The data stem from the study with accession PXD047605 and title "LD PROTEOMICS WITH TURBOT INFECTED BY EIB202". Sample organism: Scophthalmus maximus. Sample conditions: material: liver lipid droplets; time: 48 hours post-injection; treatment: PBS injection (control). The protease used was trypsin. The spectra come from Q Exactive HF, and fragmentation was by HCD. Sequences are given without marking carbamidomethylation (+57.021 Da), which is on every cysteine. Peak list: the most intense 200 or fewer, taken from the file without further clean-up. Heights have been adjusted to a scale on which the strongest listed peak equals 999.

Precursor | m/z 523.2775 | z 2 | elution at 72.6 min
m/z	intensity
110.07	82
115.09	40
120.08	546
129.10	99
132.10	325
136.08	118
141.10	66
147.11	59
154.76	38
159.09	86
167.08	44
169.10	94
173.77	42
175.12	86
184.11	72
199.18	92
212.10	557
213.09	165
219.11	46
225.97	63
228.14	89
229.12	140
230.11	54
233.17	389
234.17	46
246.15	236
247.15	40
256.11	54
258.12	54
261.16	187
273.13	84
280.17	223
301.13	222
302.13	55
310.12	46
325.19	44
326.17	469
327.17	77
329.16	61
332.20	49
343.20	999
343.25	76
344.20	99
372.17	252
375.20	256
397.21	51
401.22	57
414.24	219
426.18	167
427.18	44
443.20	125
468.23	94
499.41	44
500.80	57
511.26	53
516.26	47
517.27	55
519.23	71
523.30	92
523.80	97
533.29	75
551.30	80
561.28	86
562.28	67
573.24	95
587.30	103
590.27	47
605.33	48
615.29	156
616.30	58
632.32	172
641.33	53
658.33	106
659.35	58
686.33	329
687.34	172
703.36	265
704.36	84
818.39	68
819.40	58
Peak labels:
y3 343.20
internal PN 212.10
Imm-F 120.08
y3-NH3 326.17
a2 233.17
b6-NH3 686.33
y1 132.10
b6 703.36
b3 375.20
internal NWA 372.17
y2 246.15
internal NW 301.13
y4 414.24
b2 261.16
b6-NH3 isotope 687.34
b5 632.32
b5-NH3 615.29
y2-NH3 229.12
internal NWAA 443.20
y3 isotope 344.20
internal AP 169.10
y2-H2O 228.14
b4 561.28
Imm-W 159.09
internal NW-CO 273.13
b6 isotope 704.36
y3-NH3 isotope 327.17
internal PN-CO 184.11
internal AP-CO 141.10
internal WAA 329.16
internal NW isotope 302.13
internal WA 258.12
y4-NH3 397.21
a2 isotope 234.17
y3-H2O 325.19
y2 isotope 247.15
First choice: FLNWAAPNL, high
PTMs: none
Mass error: +1.1 ppm
Intensity explained: 69%
Bonds covered: 7 of 8
Protein: Mitochondrial carnitine/acylcarnitine carrier protein (slc25a20, A0A8D3DK59)
Location: 298-306
Observed mass: 1044.540 Da